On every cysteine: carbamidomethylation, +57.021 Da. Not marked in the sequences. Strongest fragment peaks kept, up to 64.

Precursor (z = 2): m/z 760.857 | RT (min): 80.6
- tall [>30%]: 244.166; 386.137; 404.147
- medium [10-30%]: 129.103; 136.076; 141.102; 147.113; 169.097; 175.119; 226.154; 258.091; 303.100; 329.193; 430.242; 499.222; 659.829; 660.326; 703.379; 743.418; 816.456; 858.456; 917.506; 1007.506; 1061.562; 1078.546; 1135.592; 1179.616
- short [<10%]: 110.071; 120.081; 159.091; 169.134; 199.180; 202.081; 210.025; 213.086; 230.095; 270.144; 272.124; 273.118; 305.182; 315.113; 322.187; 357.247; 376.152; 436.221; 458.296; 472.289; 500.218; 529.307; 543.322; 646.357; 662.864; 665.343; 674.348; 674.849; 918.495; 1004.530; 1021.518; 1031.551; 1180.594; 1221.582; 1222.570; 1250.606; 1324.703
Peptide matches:
1. DSPCGSTIGPIMSAK (99%)
Mods: only the fixed ones; Elemental formula: C62H105N17O23S2; Calculated monoisotopic mass: 1519.7011 Da; Source protein: Aspartyl aminopeptidase (DPMN_074403, A0A9D3YJQ0); Location: 406-420; Neutral mass: 1519.699 Da; Termini: one end was not made by the enzyme
Peaks accounted for: 129.103 y1-H2O | 147.113 y1 | 272.124 a3 | 305.182 y3 | 436.221 y4 | 646.357 y6 | 659.829 y13^2+ | 660.326 y13^2+ isotope | 703.379 y7 | 816.456 y8 | 917.506 y9 | 1004.530 y10 | 1061.562 y11 | 1221.582 y12

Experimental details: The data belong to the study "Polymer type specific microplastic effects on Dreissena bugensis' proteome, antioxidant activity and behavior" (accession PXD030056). The sample comes from Dreissena rostriformis bugensis. Experimental condition: material: digestive gland. The protease here was trypsin. Instrument = Q Exactive HF-X.